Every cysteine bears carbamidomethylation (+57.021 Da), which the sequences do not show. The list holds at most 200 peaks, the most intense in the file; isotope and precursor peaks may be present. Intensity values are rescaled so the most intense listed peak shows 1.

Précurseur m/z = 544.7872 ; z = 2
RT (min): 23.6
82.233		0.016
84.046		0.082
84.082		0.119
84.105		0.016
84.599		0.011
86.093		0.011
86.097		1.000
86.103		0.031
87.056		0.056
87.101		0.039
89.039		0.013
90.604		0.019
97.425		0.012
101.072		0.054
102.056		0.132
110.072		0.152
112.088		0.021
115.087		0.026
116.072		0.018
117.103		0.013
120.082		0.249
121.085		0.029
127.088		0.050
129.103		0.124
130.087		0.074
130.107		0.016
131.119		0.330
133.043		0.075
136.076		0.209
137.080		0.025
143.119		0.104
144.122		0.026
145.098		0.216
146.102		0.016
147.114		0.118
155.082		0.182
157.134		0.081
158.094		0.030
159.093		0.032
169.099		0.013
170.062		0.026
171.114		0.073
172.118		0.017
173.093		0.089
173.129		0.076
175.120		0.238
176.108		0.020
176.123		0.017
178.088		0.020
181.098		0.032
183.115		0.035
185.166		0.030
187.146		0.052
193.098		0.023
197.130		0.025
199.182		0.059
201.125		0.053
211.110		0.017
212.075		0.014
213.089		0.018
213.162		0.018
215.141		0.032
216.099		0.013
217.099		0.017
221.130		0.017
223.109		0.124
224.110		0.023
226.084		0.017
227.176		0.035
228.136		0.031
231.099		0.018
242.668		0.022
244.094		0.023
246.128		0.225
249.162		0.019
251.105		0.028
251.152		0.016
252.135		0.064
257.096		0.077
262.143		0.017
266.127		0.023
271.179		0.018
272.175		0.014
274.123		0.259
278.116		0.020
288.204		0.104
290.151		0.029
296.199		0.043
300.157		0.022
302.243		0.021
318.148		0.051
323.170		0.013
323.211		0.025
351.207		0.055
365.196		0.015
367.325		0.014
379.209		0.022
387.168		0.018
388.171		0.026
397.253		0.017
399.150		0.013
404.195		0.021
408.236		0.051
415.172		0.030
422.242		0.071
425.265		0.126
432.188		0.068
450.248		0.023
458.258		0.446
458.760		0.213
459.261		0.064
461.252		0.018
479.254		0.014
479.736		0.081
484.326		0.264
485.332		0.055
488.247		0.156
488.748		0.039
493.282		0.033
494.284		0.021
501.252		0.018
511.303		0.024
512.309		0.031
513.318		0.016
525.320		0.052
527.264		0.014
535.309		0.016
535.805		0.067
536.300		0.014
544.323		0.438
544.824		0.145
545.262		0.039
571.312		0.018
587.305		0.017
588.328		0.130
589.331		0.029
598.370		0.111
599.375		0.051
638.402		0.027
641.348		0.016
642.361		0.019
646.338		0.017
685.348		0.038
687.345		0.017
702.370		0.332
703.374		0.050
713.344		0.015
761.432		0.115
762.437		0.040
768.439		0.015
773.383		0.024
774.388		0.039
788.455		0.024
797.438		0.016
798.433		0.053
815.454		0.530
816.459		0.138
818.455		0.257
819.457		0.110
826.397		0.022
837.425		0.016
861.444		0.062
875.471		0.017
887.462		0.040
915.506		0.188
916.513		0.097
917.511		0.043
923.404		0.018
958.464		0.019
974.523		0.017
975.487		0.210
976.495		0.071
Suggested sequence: LCLNYHIR - 90%
PTMs: only the fixed ones; Formula: C48H77N15O12S; Intensity explained: 38%; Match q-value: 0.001
Peak identities: 86.10: Imm-L/I; 87.06: Imm-N; 87.10: Imm-L/I M+1; 110.07: Imm-H; 112.09: Imm-R-NH3; 133.04: Imm-C(cam); 136.08: Imm-Y; 137.08: Imm-Y M+1; 158.09: y1-NH3; 175.12: y1; 176.12: y1 M+1; 228.14: int LN; 246.13: a2; 251.15: int HI; 271.18: y2-NH3; 274.12: b2; 278.12: int NY; 288.20: y2; 408.24: y6++; 415.17: int NYH; 425.27: y3; 479.74: y7-NH3++; 488.25: y7++; 488.75: y7++ M+1; 501.25: b4; 588.33: y4; 589.33: y4 M+1; 685.35: y5-NH3; 702.37: y5; 703.37: y5 M+1; 798.43: y6-NH3; 815.45: y6; 816.46: y6 M+1; 958.46: y7-NH3; 975.49: y7; 976.50: y7 M+1

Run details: Source organism: Equus caballus. Sample conditions: material: airway mucus from bronchoalveolar lavage fluid; extract: Alcian Blue precipitated mucus pellet, FASP tryptic digest. Peptides were produced with trypsin as the protease. For these measurements the instrument was Q Exactive HF and fragmentation was done by HCD.